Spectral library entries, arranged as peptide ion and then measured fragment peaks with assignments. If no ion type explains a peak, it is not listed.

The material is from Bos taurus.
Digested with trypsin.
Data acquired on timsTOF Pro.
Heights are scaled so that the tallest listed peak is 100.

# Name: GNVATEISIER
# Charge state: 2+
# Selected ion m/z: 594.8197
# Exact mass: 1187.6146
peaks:
271.139, 14 b3
342.181, 10 b4
417.250, 6 y3
443.223, 14 b5
459.753, 10 y8(2+)
500.280, 10 y9-H2O(2+)
554.255, 6 b6-H2O
572.269, 10 b6
585.811, 38 p-H2O(2+)
617.367, 42 y5
746.408, 6 y6
847.455, 51 y7
900.475, 6 y8-H2O
918.487, 100 y8
END
Conf.: 90%

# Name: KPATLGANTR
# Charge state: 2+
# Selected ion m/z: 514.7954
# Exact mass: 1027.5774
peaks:
443.234, 11 y4-H2O
450.748, 90 y9(2+)
461.243, 24 y4
505.789, 73 p-H2O(2+)
506.276, 100 p-NH3(2+)
518.267, 36 y5
631.355, 32 y6
732.398, 38 y7
785.417, 10 y8-H2O
803.437, 73 y8
900.490, 96 y9
END
Conf.: 99%

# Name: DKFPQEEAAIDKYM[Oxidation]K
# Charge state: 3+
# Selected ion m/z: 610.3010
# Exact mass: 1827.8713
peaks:
244.129, 10 b2
373.189, 11 b3-H2O
391.199, 43 b3
457.211, 9 y3
473.219, 9 b8(2+)
478.249, 13 y8(2+)
571.956, 8 y14(3+)
604.300, 27 p-H2O(3+)
687.848, 15 y12-CH4SO(2+)
688.347, 16 y12-CH4SO(2+) iso1
700.335, 18 y5
719.846, 93 y12(2+)
720.351, 100 y12(2+) iso1
761.381, 15 y13-CH4SO(2+)
793.378, 42 y13(2+)
793.883, 76 y13(2+) iso1
813.413, 9 y6
955.492, 8 y8
END
Conf.: 99%

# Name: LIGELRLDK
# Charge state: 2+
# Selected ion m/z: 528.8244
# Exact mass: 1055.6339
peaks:
199.184, 4 a2
227.176, 3 b2
322.710, 1 y5(2+)
413.237, 1 b4
415.740, 4 y7(2+)
472.283, 19 y8(2+)
520.315, 1 p-NH3(2+)
531.328, 2 y4
644.412, 9 y5
682.422, 1 b6
773.436, 2 y6
812.458, 3 y7-H2O
830.474, 100 y7
910.539, 3 b8
943.553, 10 y8
END
Conf.: 99%